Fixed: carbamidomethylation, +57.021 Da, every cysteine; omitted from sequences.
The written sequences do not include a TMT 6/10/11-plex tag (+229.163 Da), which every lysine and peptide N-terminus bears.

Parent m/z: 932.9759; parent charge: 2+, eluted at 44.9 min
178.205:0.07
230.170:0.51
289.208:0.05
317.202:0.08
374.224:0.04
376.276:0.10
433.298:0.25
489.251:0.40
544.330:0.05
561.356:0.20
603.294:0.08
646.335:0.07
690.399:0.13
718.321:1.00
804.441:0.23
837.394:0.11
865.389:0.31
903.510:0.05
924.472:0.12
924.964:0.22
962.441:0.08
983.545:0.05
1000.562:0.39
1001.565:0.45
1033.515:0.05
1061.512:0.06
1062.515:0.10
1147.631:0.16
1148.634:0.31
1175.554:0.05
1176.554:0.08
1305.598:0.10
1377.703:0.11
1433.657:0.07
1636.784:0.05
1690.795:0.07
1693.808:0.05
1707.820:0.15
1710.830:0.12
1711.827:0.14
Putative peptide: SGDNDFPVNEQGK
Estimated confidence: 99%
Alternative assignments: -
Formula: C74[13C]8H127N19[15N]2O28 | Monoisotopic mass: 1863.9369 Da | Bonds covered: 12 of 12 | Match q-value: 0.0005 | Protein match: Aldo-keto reductase family 1 member C13 (Akr1c13, Q8VC28) | Protein positions: 124-136 | Organism: Mus musculus | Residues whose order the peaks leave open: none
Peaks accounted for: 376.276 [y1]; 433.298 [y2]; 561.356 [y3]; 690.399 [y4]; 804.441 [y5]; 903.510 [y6]; 1000.562 [y7]; 1147.631 [y8]; 317.202 [b1]; 374.224 [b2]; 489.251 [b3]; 603.294 [b4]; 718.321 [b5]; 865.389 [b6]; 962.441 [b7]; 1061.512 [b8]; 1175.554 [b9]; 544.330 [y3-NH3]; 983.545 [y7-NH3]; 289.208 [a1]; 837.394 [a6]; 1033.515 [a8]; 924.472 [prec-NH3++]; 230.170 [tag ion]; 1001.565 [y7 13C]

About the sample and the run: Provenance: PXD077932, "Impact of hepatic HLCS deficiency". Derived from Mus musculus. Recorded for this sample: run type: fraction series; material: liver; genotype: Hlcs floxed; time: 24 h fasted; tmt mix: eGFP-injected control and iCre-injected Hlcs liver knockout; fraction: 22. Proteins were digested with trypsin. The measurements used Orbitrap Fusion Lumos as the mass spectrometer and HCD for fragmentation.